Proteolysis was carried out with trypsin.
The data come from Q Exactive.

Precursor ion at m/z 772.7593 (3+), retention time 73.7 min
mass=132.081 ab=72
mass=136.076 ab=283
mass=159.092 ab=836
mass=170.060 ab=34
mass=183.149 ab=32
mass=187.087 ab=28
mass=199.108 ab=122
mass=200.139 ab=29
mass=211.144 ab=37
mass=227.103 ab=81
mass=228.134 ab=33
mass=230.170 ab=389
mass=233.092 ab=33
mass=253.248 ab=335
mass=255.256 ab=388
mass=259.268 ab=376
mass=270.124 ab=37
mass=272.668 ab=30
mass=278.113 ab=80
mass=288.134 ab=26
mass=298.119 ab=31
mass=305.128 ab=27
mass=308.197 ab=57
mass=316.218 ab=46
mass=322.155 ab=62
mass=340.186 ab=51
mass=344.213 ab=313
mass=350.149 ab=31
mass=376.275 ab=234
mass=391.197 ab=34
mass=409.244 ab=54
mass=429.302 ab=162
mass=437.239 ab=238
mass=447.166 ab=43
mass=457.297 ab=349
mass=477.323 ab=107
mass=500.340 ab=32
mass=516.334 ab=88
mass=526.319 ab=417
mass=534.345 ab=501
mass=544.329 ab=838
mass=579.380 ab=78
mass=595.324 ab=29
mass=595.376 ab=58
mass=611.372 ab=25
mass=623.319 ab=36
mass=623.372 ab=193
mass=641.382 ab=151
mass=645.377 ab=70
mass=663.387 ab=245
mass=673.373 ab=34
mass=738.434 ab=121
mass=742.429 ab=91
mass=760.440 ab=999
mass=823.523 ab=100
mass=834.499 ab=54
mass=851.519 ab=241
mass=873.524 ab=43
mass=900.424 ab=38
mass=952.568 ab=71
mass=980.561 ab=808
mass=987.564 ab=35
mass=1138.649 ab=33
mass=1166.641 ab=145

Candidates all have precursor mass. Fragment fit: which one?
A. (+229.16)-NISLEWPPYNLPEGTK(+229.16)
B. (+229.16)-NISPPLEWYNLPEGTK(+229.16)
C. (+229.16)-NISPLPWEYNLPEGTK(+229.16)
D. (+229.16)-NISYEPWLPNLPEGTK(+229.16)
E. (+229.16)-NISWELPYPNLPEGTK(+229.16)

The peptide is (+229.16)-NISPPLEWYNLPEGTK(+229.16) (B). Matches among the b and y ions: 11 for A, 15 for B, 13 for C, 10 for D and 10 for E.

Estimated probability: 99%
Peak identities:
y1: 376.275
y2: 477.323
y3: 534.345
y4: 663.387
y5: 760.440
y6: 873.524
y7: 987.564
b1: 344.213
b2: 457.297
b3: 544.329
b4: 641.382
b5: 738.434
b6: 851.519
b7: 980.561
b8: 1166.641
y4-H2O: 645.377
y5-H2O: 742.429
b3-H2O: 526.319
b4-H2O: 623.372
b6-NH3: 834.499
a1: 316.218
a2: 429.302
a3: 516.334
a6: 823.523
a7: 952.568
a8: 1138.649
int. PL-CO: 183.149
int. PE-CO: 199.108
int. NL-CO: 200.139
int. PL: 211.144
int. PE: 227.103
int. NL: 228.134
int. YN: 278.113
int. PPL: 308.197
int. WY-CO: 322.155
int. PLE: 340.186
int. WY: 350.149
int. YNL: 391.197
int. PPLE: 437.239
int. PPLEW: 623.319
imm(Y): 136.076
imm(W): 159.092
cleaved tag: 230.170